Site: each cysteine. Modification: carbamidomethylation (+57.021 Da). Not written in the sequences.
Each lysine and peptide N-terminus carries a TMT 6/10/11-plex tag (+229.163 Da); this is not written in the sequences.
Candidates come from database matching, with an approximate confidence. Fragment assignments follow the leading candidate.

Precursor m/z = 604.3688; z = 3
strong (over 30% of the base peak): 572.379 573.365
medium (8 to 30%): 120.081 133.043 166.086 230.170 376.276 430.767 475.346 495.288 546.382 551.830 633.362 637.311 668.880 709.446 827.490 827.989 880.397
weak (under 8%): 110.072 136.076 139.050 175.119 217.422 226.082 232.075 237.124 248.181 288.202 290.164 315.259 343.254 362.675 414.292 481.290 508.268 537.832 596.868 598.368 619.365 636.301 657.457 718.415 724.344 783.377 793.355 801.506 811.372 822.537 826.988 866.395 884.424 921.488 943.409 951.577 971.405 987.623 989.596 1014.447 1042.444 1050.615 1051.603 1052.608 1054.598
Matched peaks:
376.276	y1+ +K
475.346	y2+ +V
546.382	y3+ +A
709.446	y4+ +Y
822.537	y5+ +L
951.577	y6+ +E
430.767	b4++
495.288	b5++ +E
551.830	b6++ +L
633.362	b7++ +Y
668.880	b8++ +A
718.415	b9++ +V
598.368	parent-H2O+++
136.076	imm. Y
230.170	intact tag
What it could be:
  KGTDELYAVK (0.99)
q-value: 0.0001 | Observed mass: 1810.085 Da

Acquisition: Sample: Rattus norvegicus. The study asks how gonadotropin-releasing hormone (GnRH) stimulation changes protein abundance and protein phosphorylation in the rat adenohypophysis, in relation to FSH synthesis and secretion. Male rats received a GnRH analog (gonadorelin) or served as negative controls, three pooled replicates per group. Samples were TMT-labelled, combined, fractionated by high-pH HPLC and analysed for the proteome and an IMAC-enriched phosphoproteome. Conditions of this sample: material: adenohypophysis; multiplexed conditions: negative control and GnRH (gonadorelin) treated. The digesting enzyme was trypsin. How were the spectra acquired? On Q Exactive HF, using HCD.